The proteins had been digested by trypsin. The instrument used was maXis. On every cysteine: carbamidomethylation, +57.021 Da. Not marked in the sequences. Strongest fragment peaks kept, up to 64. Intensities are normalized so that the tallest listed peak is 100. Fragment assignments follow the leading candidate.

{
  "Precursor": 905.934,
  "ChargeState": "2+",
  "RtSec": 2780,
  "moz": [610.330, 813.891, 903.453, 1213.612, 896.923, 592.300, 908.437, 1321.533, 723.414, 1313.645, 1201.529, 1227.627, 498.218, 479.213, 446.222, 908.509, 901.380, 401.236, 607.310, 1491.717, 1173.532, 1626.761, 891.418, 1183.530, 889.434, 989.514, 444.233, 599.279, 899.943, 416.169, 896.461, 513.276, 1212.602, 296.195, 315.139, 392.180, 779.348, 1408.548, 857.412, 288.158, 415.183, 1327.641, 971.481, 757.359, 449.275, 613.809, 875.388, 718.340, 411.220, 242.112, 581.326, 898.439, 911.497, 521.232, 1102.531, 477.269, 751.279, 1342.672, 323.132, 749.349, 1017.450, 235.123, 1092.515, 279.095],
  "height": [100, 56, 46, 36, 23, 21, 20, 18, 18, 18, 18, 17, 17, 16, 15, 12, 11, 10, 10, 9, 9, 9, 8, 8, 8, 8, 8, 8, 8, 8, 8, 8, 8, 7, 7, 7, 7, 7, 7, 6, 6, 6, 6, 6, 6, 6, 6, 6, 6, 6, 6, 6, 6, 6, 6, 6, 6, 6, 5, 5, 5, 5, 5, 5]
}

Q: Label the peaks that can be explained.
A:
- 513.276: y5
- 610.330: y6
- 723.414: y7
- 911.497: y9
- 1212.602: y11
- 1313.645: y12
- 1626.761: y15
- 813.891: y15++
- 857.412: y16++
- 498.218: b5
- 599.279: b6
- 1201.529: b11
- 1183.530: b11-H2O
- 896.923: prec-H2O++
- 415.183: int. PTDT

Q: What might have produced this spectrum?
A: PSPTDTWDSTLPGPPSR
Confidence in the match: confident, 99%

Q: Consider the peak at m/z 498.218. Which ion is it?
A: The identity of the m/z 498.218 peak is b5: the first 5 residues (PSPTD), charge 1+.

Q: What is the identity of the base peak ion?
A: m/z 610.330 is assigned as y6, that is, the last 6 residues (PGPPSR), charge 1+.